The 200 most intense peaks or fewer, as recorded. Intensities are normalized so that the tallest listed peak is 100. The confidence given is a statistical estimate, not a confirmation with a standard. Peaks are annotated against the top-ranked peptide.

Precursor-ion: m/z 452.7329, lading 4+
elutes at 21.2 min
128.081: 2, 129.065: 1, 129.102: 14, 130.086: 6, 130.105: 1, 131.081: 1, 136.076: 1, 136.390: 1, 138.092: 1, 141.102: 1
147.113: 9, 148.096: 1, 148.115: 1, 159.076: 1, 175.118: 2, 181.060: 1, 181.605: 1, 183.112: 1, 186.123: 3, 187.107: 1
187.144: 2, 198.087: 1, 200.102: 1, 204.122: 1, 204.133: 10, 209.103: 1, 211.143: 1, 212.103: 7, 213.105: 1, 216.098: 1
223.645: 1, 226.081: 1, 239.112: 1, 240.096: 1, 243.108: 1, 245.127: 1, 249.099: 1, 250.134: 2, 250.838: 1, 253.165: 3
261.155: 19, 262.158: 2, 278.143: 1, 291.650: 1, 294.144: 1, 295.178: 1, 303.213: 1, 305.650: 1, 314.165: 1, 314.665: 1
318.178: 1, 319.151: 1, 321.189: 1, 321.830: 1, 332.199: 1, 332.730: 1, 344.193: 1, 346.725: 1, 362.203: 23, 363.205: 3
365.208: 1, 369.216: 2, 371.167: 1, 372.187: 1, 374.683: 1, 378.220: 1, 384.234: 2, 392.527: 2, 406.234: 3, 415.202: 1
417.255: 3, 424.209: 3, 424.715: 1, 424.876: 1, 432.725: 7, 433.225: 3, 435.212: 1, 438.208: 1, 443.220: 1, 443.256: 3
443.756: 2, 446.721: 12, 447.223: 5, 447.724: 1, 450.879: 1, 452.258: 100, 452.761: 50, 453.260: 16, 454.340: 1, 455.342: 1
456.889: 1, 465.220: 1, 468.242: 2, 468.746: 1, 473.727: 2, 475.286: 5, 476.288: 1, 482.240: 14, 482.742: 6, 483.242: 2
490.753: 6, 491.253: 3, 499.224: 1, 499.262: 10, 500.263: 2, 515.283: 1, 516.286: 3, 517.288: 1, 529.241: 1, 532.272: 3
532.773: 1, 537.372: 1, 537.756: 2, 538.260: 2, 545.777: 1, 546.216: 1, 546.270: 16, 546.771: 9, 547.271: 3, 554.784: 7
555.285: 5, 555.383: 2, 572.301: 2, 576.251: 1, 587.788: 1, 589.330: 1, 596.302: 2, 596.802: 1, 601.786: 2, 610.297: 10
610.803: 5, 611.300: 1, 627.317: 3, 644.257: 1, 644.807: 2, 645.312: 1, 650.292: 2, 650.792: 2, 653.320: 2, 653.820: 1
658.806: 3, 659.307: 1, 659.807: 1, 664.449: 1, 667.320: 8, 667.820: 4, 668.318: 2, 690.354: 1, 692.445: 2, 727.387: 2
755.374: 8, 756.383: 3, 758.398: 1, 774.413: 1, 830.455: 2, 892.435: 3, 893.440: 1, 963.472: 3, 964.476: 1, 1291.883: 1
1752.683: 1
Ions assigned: y1 (147.113), y2 (204.133), y3 (261.155), y3^2 (131.081), y4 (362.203), y4^2 (181.605), y5 (475.286), y6 (589.330), b4 (384.234), b5 (499.262), b5^2 (250.134), b6 (627.317), b6^2 (314.165), b7 (755.374), b8 (892.435), b8^2 (446.721), b9 (963.472), b9^2 (482.240), b9^3 (321.830), b10^2 (546.270), b11^2 (610.297), b12^2 (667.320), y1-18 (129.102), y1-17 (130.086), y2-18 (186.123), y2-17 (187.107), y4-18 (344.193), y6-17 (572.301), b2-17 (253.165), b6-17^2 (305.650), b8-17^2 (438.208), b9-17^2 (473.727), b10-17^2 (537.756), b11-17^2 (601.786), b12-17^2 (658.806), a7 (727.387), int. TG (159.076), int. TGG-18 (198.087), int. AQ (200.102), int. HA (209.103), int. TGG (216.098), int. QN (243.108), int. QQN (371.167), int. QQHA (465.220), y1-18 isotope (130.105), y1 isotope (148.115), y3 isotope (262.158), b6^2 isotope (314.665), y4 isotope (363.205), b8^2 isotope (447.223), b8^2 2nd isotope (447.724), y5 isotope (476.288), b9^2 isotope (482.742), b9^2 2nd isotope (483.242), b5 isotope (500.263), b10-17^2 isotope (538.260), b10^2 isotope (546.771), b10^2 2nd isotope (547.271), b11^2 isotope (610.803), b11^2 2nd isotope (611.300), b12-17^2 isotope (659.307), b12-17^2 2nd isotope (659.807), b12^2 isotope (667.820), b12^2 2nd isotope (668.318), b7 isotope (756.383), b8 isotope (893.440), b9 isotope (964.476)
Possible sequences:
* LRGGDQQHAQQNLTGGK	very high
Mods: none
Bond coverage: 13 of 16
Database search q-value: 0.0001
Order not shown by the fragments: L1-G4

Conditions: The sample is from Marchantia polymorpha. Protease used: trypsin. The instrument was Orbitrap Exploris 480, and the fragmentation method was HCD.